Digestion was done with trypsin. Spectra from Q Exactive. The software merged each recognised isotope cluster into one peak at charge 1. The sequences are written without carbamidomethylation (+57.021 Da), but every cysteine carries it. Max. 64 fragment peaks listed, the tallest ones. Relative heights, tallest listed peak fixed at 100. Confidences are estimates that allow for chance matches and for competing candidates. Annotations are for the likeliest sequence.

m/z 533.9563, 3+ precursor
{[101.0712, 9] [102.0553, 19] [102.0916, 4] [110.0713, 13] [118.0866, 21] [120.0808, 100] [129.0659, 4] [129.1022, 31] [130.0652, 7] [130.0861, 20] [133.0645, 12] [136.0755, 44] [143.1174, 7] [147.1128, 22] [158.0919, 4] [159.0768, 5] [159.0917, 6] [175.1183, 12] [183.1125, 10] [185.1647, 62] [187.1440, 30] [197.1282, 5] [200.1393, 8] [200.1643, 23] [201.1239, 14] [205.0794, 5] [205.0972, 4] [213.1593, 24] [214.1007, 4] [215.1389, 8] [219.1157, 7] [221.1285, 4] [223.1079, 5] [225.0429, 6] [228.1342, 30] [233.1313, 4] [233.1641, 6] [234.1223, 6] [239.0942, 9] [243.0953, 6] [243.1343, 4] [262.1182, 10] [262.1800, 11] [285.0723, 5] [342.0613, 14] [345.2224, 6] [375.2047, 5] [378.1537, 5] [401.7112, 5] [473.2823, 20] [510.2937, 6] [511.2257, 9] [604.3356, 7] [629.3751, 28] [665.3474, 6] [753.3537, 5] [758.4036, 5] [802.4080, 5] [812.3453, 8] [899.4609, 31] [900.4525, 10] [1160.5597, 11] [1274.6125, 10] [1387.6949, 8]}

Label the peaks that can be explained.
102.06 imm. E | 110.07 imm. H | 120.08 imm. F | 129.10 y_1-H2O | 130.09 y_1-NH3 | 147.11 y_1 | 185.16 a_2 | 213.16 b_2 | 375.20 internal LNF | 401.71 y_6^2 | 511.23 internal PHFE | 665.35 y_5 | 753.35 internal PHFELE | 802.41 y_6 | 899.46 y_7 | 1160.56 y_9 | 1274.61 y_10 | 1387.69 y_11

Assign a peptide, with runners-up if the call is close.
1) IVLNFNPHFELEK, secure

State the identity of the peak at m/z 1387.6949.
The peak at m/z 1387.6949 comes from y_11, that is, the last 11 residues (LNFNPHFELEK), charge 1+.

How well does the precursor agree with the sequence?
Calculated m/z 533.9558 implies an error of +0.9 ppm.

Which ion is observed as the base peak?
The annotation at m/z 120.0808 is imm. F, which stands for the immonium ion of phenylalanine.

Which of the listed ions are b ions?
b2.